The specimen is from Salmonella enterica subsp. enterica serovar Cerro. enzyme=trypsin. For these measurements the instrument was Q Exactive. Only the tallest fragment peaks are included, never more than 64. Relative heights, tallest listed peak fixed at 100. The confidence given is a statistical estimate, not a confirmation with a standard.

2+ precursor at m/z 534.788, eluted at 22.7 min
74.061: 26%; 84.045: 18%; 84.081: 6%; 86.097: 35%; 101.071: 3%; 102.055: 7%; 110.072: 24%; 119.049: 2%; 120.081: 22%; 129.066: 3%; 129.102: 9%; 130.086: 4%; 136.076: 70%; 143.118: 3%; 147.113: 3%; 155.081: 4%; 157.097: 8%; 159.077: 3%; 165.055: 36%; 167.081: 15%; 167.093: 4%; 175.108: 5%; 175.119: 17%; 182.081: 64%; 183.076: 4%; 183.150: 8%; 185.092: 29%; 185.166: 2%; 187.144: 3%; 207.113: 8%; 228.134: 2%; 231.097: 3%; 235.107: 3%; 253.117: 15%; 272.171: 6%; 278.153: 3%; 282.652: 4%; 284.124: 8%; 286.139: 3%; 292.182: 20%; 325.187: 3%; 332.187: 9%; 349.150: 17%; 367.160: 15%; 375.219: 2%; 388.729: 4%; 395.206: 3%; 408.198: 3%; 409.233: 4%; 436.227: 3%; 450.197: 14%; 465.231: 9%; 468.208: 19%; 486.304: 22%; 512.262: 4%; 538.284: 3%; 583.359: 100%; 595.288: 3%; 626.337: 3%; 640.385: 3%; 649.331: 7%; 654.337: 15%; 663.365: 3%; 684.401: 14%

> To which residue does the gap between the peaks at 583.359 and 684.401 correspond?
Peak-to-peak difference 101.042; matches threonine (T), residue mass 101.048.

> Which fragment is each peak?
175.119 [y1] | 486.304 [y4] | 583.359 [y5] | 292.182 [y5++] | 684.401 [y6] | 183.076 [b2] | 284.124 [b3] | 367.160 [b4-H2O] | 468.208 [b5-H2O] | 84.045 [a1] | 155.081 [a2] | 74.061 [Imm-T] | 86.097 [Imm-L/I] | 101.071 [Imm-Q]

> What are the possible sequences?
(-17.03)-QATTTPPTLR
Chance of being right: 99%
Other contenders: n/a

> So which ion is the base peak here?
m/z 583.359 represents y5, namely the last 5 residues (PPTLR), charge 1+.

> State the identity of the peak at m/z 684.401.
The m/z 684.401 peak is y6, meaning the last 6 residues (TPPTLR), charge 1+.